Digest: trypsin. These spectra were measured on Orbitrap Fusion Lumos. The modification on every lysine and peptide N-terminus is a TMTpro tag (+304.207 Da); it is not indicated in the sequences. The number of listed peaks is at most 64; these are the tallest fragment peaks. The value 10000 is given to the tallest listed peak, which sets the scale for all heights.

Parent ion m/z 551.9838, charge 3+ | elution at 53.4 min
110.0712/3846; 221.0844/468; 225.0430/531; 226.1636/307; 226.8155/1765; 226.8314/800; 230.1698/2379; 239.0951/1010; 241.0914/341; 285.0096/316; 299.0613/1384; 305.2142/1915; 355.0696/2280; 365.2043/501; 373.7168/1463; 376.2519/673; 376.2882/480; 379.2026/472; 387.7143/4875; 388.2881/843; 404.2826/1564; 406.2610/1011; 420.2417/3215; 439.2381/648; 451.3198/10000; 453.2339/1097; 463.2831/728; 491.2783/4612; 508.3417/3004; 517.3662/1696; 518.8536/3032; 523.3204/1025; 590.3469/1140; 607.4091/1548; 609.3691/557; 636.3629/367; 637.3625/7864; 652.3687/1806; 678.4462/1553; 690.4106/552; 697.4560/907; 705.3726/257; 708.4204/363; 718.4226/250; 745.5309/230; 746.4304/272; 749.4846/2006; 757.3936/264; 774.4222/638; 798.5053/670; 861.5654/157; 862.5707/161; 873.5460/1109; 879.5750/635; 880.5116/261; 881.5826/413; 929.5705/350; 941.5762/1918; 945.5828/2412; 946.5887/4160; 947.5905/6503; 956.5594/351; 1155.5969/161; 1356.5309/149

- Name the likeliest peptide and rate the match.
  AFNHMAAGVK
Match probability: 99%

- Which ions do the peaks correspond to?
  110.0712 immonium H, 226.1636 y(1)(2+), 305.2142 whole tag, 376.2519 b(1), 379.2026 b(4)-NH3(2+), 387.7143 b(4)(2+), 451.3198 y(1), 453.2339 b(5)(2+), 523.3204 b(2), 607.4091 y(3), 609.3691 a(3), 637.3625 b(3), 678.4462 y(4), 746.4304 a(4), 749.4846 y(5), 757.3936 b(4)-NH3, 774.4222 b(4)

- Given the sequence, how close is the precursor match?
  Theory gives m/z 551.9845; the error is then -1.3 ppm.